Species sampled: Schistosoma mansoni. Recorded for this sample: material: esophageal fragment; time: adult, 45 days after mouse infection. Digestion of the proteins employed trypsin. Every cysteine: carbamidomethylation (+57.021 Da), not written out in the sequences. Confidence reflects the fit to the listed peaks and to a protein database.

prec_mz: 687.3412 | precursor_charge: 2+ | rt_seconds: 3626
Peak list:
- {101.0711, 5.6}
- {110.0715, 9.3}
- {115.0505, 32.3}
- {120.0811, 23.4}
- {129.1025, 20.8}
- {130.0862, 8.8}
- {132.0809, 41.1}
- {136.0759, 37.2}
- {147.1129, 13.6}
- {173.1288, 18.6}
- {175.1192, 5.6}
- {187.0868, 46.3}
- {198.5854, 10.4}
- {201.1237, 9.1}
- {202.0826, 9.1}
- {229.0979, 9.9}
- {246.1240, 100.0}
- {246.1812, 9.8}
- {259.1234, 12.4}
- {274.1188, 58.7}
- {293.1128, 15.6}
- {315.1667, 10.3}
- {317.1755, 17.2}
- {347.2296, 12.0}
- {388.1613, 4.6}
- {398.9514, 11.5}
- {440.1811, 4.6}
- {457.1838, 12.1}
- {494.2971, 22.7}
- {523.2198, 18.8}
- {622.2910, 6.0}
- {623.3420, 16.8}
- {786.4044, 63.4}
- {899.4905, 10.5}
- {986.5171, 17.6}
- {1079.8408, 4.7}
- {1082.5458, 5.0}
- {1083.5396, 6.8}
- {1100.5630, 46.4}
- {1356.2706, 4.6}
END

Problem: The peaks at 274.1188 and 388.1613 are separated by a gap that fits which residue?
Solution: Observed 114.0425, residue mass 114.0429, matched to asparagine (N).

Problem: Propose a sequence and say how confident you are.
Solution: SWNSIYEFTVK
Reliability: 0.99

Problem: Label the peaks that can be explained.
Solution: 120.0811 (imm F), 129.1025 (y1-H2O), 130.0862 (y1-NH3), 136.0759 (imm Y), 147.1129 (y1), 173.1288 (internal-SI-CO), 201.1237 (internal-SI), 202.0826 (internal-NS), 246.1240 (a2), 246.1812 (y2), 274.1188 (b2), 293.1128 (internal-YE), 315.1667 (internal-NSI), 347.2296 (y3), 388.1613 (b3), 440.1811 (internal-YEF), 457.1838 (b4-H2O), 494.2971 (y4), 623.3420 (y5), 786.4044 (y6), 899.4905 (y7), 986.5171 (y8), 1082.5458 (y9-H2O), 1083.5396 (y9-NH3), 1100.5630 (y9)

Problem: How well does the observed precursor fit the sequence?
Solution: Calculation gives m/z 687.3404, hence an error of +1.1 ppm.